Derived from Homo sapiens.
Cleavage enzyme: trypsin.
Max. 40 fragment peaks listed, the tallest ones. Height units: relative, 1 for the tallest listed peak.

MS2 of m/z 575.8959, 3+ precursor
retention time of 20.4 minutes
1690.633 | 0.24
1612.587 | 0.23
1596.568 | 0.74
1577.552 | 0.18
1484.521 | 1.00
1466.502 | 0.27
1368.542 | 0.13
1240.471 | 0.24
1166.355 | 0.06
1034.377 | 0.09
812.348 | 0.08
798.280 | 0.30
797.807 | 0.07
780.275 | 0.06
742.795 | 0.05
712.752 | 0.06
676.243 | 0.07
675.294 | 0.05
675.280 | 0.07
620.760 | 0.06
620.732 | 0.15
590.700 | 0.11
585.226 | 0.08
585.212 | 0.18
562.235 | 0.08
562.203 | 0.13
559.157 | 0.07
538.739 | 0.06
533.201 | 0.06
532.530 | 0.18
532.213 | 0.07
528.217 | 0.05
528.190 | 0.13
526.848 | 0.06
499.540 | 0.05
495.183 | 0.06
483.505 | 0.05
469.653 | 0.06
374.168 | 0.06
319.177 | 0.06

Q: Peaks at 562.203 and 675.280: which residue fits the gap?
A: The two peaks differ by 113.077; this matches leucine or isoleucine (L/I), residue mass 113.084.

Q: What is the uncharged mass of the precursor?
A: Taking the proton mass 1.00728 off the m/z and then multiplying by 3 gives 1724.666 Da.

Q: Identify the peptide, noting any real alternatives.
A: LQDEANY(+79.97)HLY(+79.97)GSR (very high)

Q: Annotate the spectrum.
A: y3 at 319.177, y7(2+) at 528.190, y4 at 562.203, y8(2+) at 585.212, y9(2+) at 620.732, y5 at 675.280, y10-H2O(2+) at 676.243, y12-NH3(2+) at 798.280, y6 at 812.348, b8-NH3 at 1034.377, y9 at 1240.471, y11-H2O at 1466.502, y11 at 1484.521, y12 at 1612.587

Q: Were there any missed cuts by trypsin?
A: No missed cleavages.

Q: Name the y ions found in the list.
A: y3, y4, y5, y6, y7, y8, y9, y11 and y12.

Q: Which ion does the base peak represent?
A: That's y11 at m/z 1484.521, in other words the last 11 residues (DEANYHLYGSR), charge 1+.